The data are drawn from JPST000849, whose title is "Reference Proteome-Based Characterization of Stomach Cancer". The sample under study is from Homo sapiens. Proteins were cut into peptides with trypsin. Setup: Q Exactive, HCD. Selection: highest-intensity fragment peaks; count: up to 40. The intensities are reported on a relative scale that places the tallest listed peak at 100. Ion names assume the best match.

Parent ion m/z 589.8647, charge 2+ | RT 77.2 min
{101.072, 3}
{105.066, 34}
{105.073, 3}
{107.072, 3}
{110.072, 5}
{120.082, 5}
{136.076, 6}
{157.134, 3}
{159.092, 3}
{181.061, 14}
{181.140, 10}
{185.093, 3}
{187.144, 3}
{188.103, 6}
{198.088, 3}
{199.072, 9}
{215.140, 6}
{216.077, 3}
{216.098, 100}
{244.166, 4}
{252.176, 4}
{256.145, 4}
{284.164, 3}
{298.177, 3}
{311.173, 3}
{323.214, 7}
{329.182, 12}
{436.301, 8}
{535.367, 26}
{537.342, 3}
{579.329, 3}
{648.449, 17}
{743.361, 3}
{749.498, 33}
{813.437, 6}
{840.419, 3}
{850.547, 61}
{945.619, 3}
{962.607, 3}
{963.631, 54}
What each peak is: y1+ +R[Label:13C(6)] at 181.14; y2+ +A at 252.18; y3+ +A at 323.21; y4+ +L at 436.30; y5+ +V at 535.37; y6+ +I at 648.45; y7+ +T at 749.50; y8+ +T at 850.55; y9+ +L at 963.63; b2+ +SQ at 216.10; b3+ +L at 329.18; y9-H2O+ at 945.62; y10-H2O++ at 537.34; b2-H2O+ at 198.09; b2-NH3+ at 199.07; b3-H2O+ at 311.17; a2+ at 188.10; internal-LT-CO at 187.14; internal-LT at 215.14; imm. Q at 101.07
Best candidate: SQLTTIVLAAR[Label:13C(6)]
Est. probability: 99%
Could also be: nothing close
Chemical formula: C45[13C]6H93N15O16 | Precursor error: +1.9 ppm | Share of listed intensity explained: 77% | Source protein: Putative divalent cation/proton antiporter TMEM165 (TMEM165, Q9HC07) | Residues: 253-263 | Neutral mass: 1177.715 Da | Order taken from the database: S1-Q2